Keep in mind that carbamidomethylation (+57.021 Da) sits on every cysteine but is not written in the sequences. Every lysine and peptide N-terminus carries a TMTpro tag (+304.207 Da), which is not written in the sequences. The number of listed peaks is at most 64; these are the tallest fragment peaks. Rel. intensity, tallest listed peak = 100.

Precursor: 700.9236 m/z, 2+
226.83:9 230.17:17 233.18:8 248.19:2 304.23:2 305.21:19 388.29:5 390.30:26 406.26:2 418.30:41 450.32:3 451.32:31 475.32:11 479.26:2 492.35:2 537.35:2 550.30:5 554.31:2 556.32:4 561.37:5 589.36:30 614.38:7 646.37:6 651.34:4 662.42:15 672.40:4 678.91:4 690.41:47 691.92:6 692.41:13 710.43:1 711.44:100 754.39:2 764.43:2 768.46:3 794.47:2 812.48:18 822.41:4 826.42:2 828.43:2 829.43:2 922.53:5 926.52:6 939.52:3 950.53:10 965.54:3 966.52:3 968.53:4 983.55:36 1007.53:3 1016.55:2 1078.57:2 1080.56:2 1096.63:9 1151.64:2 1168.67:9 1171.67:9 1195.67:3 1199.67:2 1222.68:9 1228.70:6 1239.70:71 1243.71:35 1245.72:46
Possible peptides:
1. IGNTPYK (0.99)
PTMs: only the fixed ones
Cleavages seen: 6 of 6
Measured neutral mass: 1399.833 Da
Order not shown by the fragments: none
Interpreted peaks: {"451.32": "y1", "614.38": "y2", "711.44": "y3", "812.48": "y4", "926.52": "y5", "983.55": "y6", "418.30": "b1", "475.32": "b2", "589.36": "b3", "690.41": "b4", "950.53": "b6", "794.47": "y4-H2O", "965.54": "y6-H2O", "966.52": "y6-NH3", "672.40": "b4-H2O", "390.30": "a1", "561.37": "a3", "662.42": "a4", "922.53": "a6", "691.92": "parent-H2O^2", "692.41": "parent-NH3^2", "305.21": "cleaved tag"}

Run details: Digestion: trypsin. Tandem mass spectra were obtained on Orbitrap Fusion Lumos.